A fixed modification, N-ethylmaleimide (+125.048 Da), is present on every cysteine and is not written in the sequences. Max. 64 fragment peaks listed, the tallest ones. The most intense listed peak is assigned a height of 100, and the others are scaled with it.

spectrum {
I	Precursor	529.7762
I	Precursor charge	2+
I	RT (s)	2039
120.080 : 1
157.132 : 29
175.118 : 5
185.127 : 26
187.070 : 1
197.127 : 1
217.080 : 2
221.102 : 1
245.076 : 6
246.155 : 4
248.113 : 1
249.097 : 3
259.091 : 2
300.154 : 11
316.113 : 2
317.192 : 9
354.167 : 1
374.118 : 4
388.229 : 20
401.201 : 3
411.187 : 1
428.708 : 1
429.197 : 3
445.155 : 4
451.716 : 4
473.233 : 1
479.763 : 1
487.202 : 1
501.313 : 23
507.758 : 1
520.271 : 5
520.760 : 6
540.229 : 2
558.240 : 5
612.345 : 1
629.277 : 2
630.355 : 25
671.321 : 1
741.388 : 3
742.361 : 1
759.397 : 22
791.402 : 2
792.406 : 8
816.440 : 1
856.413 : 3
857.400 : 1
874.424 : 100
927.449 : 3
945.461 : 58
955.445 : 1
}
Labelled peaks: 175.12 [y1 +R], 246.16 [y2 +A], 317.19 [y3 +A], 388.23 [y4 +A], 501.31 [y5 +L], 630.36 [y6 +E], 759.40 [y7 +E], 874.42 [y8 +D], 945.46 [y9 +A], 473.23 [y9^2], 185.13 [b2 +IA], 300.15 [b3 +D], 429.20 [b4 +E], 558.24 [b5 +E], 671.32 [b6 +L], 742.36 [b7 +A], 612.35 [y6-18], 741.39 [y7-18], 856.41 [y8-18], 857.40 [y8-17], 428.71 [y8-18^2], 927.45 [y9-18], 411.19 [b4-18], 540.23 [b5-18], 157.13 [a2], 401.20 [a4], 187.07 [internal AD], 217.08 [internal DE-28], 245.08 [internal DE], 259.09 [internal EE], 316.11 [internal ADE], 374.12 [internal DEE], 445.16 [internal ADEE], 487.20 [internal DEEL]
First choice: IADEELAAAR
Reliability: near certain, 99%
Elemental formula: C44H75N13O17
Explained intensity: 90%
Backbone bonds with an ion: 9 of 9
Order not fixed by the main ion series: none

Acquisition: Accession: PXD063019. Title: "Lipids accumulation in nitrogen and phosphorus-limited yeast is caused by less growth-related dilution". Organisms in this study: Yarrowia lipolytica and Rhodotorula toruloides. Sample conditions: strain: IFO0880; material: cells; method: label-free data-dependent acquisition, Orbitrap Fusion Lumos. The digesting enzyme was trypsin. The data were collected using HCD fragmentation.